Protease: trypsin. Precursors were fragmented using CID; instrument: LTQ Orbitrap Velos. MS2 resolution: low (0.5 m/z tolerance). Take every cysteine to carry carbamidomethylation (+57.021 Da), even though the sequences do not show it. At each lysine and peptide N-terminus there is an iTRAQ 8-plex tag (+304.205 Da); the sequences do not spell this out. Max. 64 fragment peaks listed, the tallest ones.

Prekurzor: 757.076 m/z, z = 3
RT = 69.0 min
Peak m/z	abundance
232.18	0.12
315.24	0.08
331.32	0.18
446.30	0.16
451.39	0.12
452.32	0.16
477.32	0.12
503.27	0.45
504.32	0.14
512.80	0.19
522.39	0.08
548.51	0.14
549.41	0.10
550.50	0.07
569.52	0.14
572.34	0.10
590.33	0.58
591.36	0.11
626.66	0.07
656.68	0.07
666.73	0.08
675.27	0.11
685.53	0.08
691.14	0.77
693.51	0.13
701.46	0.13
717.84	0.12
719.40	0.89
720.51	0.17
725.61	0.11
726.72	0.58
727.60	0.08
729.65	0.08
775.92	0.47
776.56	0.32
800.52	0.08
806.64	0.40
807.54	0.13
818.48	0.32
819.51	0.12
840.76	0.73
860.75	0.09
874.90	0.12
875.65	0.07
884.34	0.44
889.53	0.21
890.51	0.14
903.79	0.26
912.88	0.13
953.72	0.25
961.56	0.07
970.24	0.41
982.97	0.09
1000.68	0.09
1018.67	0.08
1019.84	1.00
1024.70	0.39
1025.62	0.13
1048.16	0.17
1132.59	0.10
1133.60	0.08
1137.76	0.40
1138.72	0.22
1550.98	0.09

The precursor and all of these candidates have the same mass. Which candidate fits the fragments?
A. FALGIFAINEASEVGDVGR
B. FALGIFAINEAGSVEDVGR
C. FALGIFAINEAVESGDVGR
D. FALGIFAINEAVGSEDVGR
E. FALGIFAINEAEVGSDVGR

C, sequence FALGIFAINEAVESGDVGR. b and y ion matches: 14 for A, 13 for B, 17 for C, 15 for D and 14 for E.

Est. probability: 99%
Ion assignments: 232.18: y2; 331.32: y3; 446.30: y4; 452.32: b1; 477.32: b6²⁺; 503.27: y5; 504.32: y5 isotope; 569.52: b8²⁺; 572.34: y6-H2O; 590.33: y6; 591.36: y6 isotope; 626.66: b9²⁺; 691.14: b10²⁺; 693.51: b4; 701.46: y7-H2O; 719.40: y7; 720.51: y7 isotope; 726.72: b11²⁺; 775.92: b12²⁺; 800.52: y8-H2O; 806.64: b5; 807.54: b5 isotope; 818.48: y8; 819.51: y8 isotope; 840.76: b13²⁺; 884.34: b14²⁺; 889.53: y9; 890.51: y9 isotope; 903.79: b15-H2O²⁺; 912.88: b15²⁺; 953.72: b6; 970.24: b16²⁺; 1018.67: y10; 1019.84: b17²⁺; 1024.70: b7; 1025.62: b7 isotope; 1048.16: b18²⁺; 1132.59: y11; 1133.60: y11 isotope; 1137.76: b8; 1138.72: b8 isotope; 1550.98: b12